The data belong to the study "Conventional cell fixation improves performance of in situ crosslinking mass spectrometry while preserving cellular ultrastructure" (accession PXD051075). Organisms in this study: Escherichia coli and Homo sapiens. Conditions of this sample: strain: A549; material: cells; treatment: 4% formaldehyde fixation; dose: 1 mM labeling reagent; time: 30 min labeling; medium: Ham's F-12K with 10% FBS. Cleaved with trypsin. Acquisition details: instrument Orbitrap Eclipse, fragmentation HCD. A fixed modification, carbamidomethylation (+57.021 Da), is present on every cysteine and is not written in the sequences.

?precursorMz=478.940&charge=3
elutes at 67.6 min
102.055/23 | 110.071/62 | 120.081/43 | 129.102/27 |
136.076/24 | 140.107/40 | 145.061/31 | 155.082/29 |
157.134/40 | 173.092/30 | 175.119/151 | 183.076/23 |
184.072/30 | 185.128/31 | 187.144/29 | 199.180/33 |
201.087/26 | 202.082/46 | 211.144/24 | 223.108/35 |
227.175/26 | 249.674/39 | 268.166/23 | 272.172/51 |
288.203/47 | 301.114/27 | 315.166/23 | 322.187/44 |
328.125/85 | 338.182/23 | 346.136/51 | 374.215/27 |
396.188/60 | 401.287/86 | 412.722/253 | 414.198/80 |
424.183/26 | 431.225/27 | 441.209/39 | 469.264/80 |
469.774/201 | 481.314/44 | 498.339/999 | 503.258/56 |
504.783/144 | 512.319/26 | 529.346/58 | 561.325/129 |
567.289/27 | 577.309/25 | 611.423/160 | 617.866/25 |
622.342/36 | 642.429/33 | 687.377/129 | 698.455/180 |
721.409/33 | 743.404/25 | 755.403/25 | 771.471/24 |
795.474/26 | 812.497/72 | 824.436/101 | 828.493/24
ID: EAILAIHK(+56.03)EAQR (90%)
Monoisotopic mass: 1433.7991 Da | Share of listed intensity explained: 30% | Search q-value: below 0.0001 | From protein: Alpha-actinin-4 (ACTN4, O43707) | Position in protein: 585-596 | Residues whose order the peaks leave open: E1-A2, A10-Q11
Peak annotations: a1 = 102.055, immonium H = 110.071, a2 = 173.092, y1 = 175.119, b2-H2O = 183.076, b2 = 201.087, AIH internal = 322.187, y3 = 374.215, y6++ = 412.722, y7++ = 469.264, y4 = 503.258, y8++ = 504.783, y9++ = 561.325, y10++ = 617.866, b11-NH3++ = 622.342, y5 = 687.377, y6 = 824.436